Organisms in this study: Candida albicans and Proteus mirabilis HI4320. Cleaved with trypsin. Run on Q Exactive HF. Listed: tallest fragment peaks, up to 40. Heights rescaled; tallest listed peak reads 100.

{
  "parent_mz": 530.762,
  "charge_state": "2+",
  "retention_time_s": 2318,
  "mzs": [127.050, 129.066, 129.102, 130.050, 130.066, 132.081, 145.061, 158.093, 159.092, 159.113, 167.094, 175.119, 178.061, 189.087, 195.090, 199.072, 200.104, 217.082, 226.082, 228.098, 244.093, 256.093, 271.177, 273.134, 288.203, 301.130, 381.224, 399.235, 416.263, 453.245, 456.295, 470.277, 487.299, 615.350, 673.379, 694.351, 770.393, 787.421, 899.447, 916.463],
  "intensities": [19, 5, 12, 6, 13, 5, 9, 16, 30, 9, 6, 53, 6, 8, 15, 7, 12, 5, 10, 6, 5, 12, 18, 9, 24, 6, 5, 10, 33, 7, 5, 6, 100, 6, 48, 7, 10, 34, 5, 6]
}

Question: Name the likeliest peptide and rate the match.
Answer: GSENWAQIR
Confidence in the match: near certain, 99%
Competing matches: none

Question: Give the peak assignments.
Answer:
m/z 127.05: b2-H2O
m/z 145.06: b2
m/z 158.09: y1-NH3
m/z 159.09: W immonium
m/z 175.12: y1
m/z 189.09: internal SE-CO
m/z 199.07: internal SE-H2O
m/z 200.10: internal AQ
m/z 217.08: internal SE
m/z 226.08: internal EN-H2O
m/z 244.09: internal EN
m/z 256.09: b3-H2O
m/z 271.18: y2-NH3
m/z 273.13: internal NW-CO
m/z 288.20: y2
m/z 301.13: internal NW
m/z 399.24: y3-NH3
m/z 416.26: y3
m/z 470.28: y4-NH3
m/z 487.30: y4
m/z 673.38: y5
m/z 770.39: y6-NH3
m/z 787.42: y6
m/z 916.46: y7

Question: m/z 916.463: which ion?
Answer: The signal at m/z 916.463 is annotated y7: the last 7 residues (ENWAQIR), charge 1+.

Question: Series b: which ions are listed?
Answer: b2.

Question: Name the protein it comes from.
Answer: Fumarate reductase flavoprotein subunit (frdA, B4EWY7, Proteus mirabilis), residues 445 to 453.